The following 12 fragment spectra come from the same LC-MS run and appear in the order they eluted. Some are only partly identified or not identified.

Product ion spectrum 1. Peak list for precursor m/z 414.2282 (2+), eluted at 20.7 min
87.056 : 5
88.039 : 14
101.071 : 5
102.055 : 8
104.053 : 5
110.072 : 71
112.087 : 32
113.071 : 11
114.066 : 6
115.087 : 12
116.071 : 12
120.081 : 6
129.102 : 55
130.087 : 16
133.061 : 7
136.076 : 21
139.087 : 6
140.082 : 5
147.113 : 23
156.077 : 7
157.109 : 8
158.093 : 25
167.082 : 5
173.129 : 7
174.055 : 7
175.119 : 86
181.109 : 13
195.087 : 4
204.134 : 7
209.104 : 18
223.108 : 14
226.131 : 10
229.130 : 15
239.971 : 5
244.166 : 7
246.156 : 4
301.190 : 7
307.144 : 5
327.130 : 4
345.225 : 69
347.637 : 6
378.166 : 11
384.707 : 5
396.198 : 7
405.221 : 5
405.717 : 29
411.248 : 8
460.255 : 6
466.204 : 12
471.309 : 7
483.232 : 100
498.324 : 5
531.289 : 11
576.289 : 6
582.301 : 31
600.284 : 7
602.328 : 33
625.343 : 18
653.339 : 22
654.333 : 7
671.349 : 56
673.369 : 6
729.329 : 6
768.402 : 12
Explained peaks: no assignments
Peptide candidates: none found

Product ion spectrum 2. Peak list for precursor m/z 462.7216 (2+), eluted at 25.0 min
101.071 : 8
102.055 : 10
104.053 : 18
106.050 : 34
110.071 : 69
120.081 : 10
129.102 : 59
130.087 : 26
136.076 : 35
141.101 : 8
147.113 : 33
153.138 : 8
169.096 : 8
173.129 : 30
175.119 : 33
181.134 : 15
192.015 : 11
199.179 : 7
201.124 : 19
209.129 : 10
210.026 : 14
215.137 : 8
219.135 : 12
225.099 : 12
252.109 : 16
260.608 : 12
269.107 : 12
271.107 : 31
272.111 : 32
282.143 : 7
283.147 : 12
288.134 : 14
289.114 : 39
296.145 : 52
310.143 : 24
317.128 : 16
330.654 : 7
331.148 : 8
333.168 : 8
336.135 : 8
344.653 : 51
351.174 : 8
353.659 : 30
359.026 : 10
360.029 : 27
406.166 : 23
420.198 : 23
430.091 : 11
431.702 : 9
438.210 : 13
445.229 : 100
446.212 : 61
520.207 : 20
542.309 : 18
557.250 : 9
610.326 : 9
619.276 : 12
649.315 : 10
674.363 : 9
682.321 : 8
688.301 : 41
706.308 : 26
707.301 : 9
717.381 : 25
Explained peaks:
| m/z | ion |
|---|---|
| 110.071 | immonium H |
| 344.653 | b6-H2O 2+ |
| 688.301 | b6-H2O |
| 106.050 | y1 |
| 353.659 | b6 2+ |
| 706.308 | b6 |
| 310.143 | b5 2+ |
| 406.166 | b3 |
| 520.207 | b4 |
| 201.124 | y2-H2O |
| 104.053 | immonium M |
| 438.210 | internal HNVS |
| 619.276 | b5 |
| 260.608 | b4 2+ |
| 269.107 | b2 |
| 219.135 | y2 |
Peptide candidates:
1. MHHNVSIS: leaning, 80%

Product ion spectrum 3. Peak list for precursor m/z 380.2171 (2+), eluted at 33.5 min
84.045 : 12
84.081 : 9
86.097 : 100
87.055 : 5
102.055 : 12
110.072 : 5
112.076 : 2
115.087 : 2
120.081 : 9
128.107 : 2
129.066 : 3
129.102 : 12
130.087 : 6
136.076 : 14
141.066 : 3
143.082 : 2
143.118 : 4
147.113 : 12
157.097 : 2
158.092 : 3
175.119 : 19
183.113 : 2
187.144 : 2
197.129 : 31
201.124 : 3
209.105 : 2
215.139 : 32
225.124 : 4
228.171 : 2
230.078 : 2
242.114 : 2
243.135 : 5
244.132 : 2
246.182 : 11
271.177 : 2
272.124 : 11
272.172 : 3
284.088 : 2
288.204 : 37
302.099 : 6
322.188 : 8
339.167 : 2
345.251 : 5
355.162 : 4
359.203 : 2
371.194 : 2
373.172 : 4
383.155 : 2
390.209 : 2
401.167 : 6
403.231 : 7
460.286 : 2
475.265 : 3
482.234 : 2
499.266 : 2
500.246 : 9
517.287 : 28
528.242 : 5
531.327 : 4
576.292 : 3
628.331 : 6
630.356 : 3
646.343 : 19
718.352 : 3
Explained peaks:
| m/z | ion |
|---|---|
| 86.097 | immonium L/I |
| 215.139 | a2 |
| 646.343 | y6 |
| 129.102 | y1-H2O |
| 147.113 | y1 |
| 102.055 | immonium E |
| 84.045 | immonium E-H2O |
| 272.124 | internal GDV |
| 246.182 | y2 |
| 84.081 | immonium K-NH3 |
| 130.087 | y1-NH3 |
| 628.331 | y6-H2O |
| 302.099 | internal EGD |
| 401.167 | internal EGDV |
| 243.135 | b2 |
| 345.251 | y3 |
| 225.124 | b2-H2O |
| 371.194 | internal GDVV |
| 284.088 | internal EGD-H2O |
| 228.171 | y2-H2O |
Peptide candidates:
1. LEGDVVK: fairly confident, 95%
PTMs: none | Explained intensity: 51% | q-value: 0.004 | From protein: Bombyrin (Q95P97)

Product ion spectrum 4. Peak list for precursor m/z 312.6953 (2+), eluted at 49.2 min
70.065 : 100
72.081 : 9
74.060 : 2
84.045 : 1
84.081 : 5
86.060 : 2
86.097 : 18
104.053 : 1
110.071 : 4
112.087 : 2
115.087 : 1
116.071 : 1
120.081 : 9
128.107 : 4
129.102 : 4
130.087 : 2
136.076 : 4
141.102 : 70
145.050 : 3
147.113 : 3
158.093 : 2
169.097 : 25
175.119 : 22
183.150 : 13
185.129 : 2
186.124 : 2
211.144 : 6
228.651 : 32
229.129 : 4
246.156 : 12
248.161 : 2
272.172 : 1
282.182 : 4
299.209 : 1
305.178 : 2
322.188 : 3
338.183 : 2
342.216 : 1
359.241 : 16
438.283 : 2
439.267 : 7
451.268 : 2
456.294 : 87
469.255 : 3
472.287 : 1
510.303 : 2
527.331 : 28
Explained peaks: no assignments
Peptide candidates: unidentified

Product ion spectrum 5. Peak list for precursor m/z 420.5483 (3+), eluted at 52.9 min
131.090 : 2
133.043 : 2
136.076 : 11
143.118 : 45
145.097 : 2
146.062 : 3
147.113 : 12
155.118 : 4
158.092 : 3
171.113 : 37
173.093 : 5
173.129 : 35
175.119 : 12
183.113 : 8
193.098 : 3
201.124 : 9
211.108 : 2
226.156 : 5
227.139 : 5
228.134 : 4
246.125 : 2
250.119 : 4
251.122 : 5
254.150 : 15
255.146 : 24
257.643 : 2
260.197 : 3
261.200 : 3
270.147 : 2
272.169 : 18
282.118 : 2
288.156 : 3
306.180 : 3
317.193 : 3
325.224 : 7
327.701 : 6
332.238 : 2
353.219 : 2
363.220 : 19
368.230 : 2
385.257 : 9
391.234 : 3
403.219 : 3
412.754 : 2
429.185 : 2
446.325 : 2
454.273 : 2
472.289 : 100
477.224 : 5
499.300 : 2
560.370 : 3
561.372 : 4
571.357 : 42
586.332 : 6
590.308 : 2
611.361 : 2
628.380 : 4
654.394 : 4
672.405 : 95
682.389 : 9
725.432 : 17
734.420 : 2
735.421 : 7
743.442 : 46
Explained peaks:
| m/z | ion |
|---|---|
| 175.119 | y1 |
| 477.224 | y4 |
| 317.193 | y3 |
| 158.092 | y1-NH3 |
| 590.308 | y5 |
| 429.185 | b4 |
| 282.118 | b3 |
| 133.043 | immonium C(cam) |
Peptide candidates:
1. GSHFIQLC[Carbamidomethyl]AAR: tentative, 45%

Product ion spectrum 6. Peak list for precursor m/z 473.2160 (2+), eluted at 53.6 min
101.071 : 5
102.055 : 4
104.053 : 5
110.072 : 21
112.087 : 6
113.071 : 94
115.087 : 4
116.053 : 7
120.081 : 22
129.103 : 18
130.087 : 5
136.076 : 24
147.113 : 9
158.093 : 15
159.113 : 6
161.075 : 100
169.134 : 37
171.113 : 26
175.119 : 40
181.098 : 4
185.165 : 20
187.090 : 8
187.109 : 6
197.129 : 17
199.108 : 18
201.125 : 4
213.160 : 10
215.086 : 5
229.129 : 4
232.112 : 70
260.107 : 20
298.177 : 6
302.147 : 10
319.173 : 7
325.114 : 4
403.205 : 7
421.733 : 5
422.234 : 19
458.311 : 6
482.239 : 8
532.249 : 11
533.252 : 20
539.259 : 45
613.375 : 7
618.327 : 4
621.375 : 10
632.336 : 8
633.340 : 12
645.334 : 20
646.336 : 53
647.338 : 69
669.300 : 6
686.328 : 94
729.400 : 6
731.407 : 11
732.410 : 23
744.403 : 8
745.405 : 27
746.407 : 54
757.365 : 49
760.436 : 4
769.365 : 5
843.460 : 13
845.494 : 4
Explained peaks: no assignments
Peptide candidates: not identified

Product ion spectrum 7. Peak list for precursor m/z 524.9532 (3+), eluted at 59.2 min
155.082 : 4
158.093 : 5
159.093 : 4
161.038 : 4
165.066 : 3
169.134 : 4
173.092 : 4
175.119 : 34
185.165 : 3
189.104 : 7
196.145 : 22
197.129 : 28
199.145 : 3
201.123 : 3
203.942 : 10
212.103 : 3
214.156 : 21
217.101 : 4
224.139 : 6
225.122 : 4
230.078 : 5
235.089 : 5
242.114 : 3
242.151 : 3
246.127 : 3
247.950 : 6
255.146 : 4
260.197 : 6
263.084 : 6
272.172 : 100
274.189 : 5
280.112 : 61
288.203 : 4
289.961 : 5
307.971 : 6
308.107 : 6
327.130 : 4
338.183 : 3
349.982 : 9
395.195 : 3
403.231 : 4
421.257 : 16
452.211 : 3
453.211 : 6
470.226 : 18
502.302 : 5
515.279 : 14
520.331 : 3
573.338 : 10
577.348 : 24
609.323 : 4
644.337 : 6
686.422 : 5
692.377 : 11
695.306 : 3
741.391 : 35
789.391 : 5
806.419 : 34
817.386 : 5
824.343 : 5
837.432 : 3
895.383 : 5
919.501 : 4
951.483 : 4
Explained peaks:
| m/z | ion |
|---|---|
| 175.119 | y1 |
| 573.338 | y5 |
| 502.302 | y4 |
| 686.422 | y6 |
| 158.093 | y1-NH3 |
| 403.231 | y3 |
Peptide candidates:
1. IKEEQMQIAVVER: leaning, 70%

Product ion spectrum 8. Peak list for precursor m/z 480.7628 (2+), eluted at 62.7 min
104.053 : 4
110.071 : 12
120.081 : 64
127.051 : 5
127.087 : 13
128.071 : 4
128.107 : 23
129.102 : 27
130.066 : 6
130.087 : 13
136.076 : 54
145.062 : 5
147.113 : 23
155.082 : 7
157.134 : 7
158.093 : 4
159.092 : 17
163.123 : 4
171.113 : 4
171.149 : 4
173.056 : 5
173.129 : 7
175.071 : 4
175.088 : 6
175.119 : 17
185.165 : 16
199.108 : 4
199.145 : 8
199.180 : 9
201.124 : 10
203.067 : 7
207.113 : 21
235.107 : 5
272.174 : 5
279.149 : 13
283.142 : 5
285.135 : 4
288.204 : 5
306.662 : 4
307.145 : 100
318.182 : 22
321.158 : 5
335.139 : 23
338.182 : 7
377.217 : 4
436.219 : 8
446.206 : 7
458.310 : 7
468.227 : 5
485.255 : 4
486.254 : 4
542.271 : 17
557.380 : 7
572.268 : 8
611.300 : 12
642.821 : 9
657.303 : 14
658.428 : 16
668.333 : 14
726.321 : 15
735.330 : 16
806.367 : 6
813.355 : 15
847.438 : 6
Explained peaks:
| m/z | ion |
|---|---|
| 129.102 | y1-H2O |
| 147.113 | y1 |
| 159.092 | immonium W |
| 668.333 | b6-H2O |
| 130.087 | y1-NH3 |
| 201.124 | b2 |
| 173.129 | a2 |
| 847.438 | y7 |
Peptide candidates:
1. LSDWLAQK: tentative, 45%

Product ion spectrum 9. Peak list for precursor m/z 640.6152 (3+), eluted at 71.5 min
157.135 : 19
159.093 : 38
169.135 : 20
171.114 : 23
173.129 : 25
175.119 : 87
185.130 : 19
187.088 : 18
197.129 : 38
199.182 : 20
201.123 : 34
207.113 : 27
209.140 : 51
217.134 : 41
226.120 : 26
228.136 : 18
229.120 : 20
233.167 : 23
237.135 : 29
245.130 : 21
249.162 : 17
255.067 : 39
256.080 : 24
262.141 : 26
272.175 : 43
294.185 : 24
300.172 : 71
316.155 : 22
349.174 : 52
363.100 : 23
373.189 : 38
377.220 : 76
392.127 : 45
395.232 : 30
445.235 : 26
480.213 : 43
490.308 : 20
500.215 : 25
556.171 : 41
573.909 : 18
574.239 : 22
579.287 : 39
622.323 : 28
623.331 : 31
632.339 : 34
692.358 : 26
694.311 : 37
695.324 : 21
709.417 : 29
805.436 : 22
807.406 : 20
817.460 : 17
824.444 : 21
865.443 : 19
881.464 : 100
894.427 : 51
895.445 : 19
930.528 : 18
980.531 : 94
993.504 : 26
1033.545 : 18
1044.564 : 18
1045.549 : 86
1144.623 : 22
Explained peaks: no assignments
Peptide candidates: no confident match

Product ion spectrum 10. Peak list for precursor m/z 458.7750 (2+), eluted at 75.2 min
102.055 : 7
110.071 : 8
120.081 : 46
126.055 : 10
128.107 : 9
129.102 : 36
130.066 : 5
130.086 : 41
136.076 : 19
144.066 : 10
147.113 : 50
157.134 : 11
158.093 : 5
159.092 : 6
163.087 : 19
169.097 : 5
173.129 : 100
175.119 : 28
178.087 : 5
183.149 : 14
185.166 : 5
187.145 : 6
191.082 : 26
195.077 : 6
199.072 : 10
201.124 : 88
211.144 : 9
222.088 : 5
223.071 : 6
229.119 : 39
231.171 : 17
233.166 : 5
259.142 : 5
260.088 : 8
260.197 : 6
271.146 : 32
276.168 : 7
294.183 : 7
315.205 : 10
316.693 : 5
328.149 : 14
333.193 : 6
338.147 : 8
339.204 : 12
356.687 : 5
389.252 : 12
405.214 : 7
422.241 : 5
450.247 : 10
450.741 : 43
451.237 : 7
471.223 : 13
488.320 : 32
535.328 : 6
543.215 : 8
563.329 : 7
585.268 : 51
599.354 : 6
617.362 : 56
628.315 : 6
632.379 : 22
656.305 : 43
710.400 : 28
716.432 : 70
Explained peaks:
| m/z | ion |
|---|---|
| 173.129 | a2 |
| 201.124 | b2 |
| 716.432 | y6 |
| 617.362 | y5 |
| 488.320 | y4 |
| 175.119 | y1 |
| 389.252 | y3 |
| 276.168 | y2 |
| 102.055 | immonium E |
| 599.354 | y5-H2O |
| 158.093 | y1-NH3 |
| 259.142 | y2-NH3 |
Peptide candidates:
1. SLVEVLTR: fairly confident, 90%
PTMs: none | Explained intensity: 34% | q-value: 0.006 | From protein: GPI transamidase component PIG-T (A0A8R1WKK8)

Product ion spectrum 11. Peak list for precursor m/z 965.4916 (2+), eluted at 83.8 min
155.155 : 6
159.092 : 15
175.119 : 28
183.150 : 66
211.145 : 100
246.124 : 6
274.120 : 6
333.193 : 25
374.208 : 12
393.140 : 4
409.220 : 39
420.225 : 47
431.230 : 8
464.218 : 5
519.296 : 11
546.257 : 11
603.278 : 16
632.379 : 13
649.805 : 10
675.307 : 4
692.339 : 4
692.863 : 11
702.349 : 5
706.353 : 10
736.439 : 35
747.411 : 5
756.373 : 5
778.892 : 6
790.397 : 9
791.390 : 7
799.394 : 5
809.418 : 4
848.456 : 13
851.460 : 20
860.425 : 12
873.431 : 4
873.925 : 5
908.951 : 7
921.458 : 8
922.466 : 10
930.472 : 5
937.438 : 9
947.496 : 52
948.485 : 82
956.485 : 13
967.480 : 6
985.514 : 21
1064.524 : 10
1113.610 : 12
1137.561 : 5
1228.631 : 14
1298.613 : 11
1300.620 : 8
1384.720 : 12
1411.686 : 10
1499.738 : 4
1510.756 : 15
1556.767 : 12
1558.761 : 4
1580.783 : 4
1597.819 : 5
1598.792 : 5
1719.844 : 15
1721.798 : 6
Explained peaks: no assignments
Peptide candidates: unidentified

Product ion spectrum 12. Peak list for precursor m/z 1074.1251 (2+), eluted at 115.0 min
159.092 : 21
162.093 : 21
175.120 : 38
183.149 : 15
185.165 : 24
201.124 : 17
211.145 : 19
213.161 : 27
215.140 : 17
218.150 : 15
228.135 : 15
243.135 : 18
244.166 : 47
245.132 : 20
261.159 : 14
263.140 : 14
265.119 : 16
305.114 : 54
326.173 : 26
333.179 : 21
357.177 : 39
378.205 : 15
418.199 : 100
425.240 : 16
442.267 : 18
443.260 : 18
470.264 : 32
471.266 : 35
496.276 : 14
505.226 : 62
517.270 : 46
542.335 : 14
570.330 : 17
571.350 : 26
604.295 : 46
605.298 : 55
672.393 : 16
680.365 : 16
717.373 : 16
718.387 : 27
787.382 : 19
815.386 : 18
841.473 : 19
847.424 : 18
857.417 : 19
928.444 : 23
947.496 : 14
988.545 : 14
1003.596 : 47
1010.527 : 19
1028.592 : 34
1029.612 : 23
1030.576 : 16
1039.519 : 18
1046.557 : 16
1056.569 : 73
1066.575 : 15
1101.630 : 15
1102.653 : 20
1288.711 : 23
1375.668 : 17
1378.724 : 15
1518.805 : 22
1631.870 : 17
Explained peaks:
| m/z | ion |
|---|---|
| 244.166 | y2 |
| 1028.592 | b9-H2O |
| 841.473 | y8 |
| 265.119 | b2 |
| 1101.630 | y10 |
| 378.205 | b3 |
| 988.545 | y9 |
Peptide candidates:
1. TYLLELVTLLFSPSNLVPK: tentative, 55%

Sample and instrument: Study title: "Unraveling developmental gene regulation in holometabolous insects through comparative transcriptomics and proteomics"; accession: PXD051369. Sample species: Bombyx mori. Developmental time course of the silkworm Bombyx mori covering egg, larval, pupal and adult stages, profiled by paired proteomics and 3' RNA-seq from the same whole-animal samples. Five pooled replicates per timepoint were measured by label-free single-shot proteomics to characterise stage-specific protein dynamics and compare them with transcripts and with Drosophila melanogaster. Sample details: material: whole animal; time: pupa, day 3 post-pupation; stage: pupa. Cleaved with trypsin. MS instrument: Orbitrap Exploris 480 | fragmentation: HCD.